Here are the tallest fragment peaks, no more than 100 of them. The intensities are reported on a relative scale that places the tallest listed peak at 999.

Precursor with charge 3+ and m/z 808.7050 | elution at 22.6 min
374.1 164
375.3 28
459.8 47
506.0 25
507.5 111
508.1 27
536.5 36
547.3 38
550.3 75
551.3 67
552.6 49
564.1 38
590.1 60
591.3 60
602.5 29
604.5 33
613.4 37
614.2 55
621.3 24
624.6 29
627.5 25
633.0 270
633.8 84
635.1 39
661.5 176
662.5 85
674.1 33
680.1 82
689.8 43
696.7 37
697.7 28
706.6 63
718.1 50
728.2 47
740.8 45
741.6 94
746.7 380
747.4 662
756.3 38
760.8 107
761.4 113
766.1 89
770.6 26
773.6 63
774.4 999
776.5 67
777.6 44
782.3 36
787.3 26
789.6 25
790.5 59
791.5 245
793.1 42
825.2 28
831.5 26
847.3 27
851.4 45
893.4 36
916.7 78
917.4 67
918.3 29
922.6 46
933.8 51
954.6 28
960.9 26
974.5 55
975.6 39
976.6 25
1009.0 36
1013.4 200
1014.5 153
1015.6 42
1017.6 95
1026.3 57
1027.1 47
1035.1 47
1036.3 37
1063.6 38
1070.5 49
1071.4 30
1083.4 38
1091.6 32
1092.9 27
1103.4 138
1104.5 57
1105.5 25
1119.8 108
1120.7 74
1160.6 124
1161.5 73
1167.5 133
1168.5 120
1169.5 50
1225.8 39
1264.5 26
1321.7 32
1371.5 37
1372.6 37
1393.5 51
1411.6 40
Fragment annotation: 746.7 y25^3, 633.0 y14^2, 1013.4 y11, 661.5 y15^2, 374.1 y4, 1014.5 y11 isotope, 1103.4 b12, 1167.5 y13, 1160.6 b13, 1168.5 y13 isotope, 507.5 y11^2, 1119.8 y25^2, 760.8 y17^2, 1161.5 b13 isotope, 1104.5 b12 isotope, 1070.5 y12, 1411.6 b16, 893.4 y20^2, 1321.7 y15, 1071.4 y12 isotope, 375.3 y4 isotope, 847.3 b9, 1264.5 y14
Peptide matches:
#1 GEP(+15.99)GPQGHAGAQGPPGPP(+15.99)GNNGSP(+15.99)GGK, 65%
#2 GEPGP(+15.99)QGHAGAQGPPGPP(+15.99)GNNGSP(+15.99)GGK, 5%
The peaks do not settle the modification site.

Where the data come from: The sample comes from Mus musculus. Conditions of this sample: treatment: pulsed SILAC heavy lysine diet. The digesting enzyme was trypsin. Fragmentation = CID. Expect fragment mass errors of up to 0.5 m/z.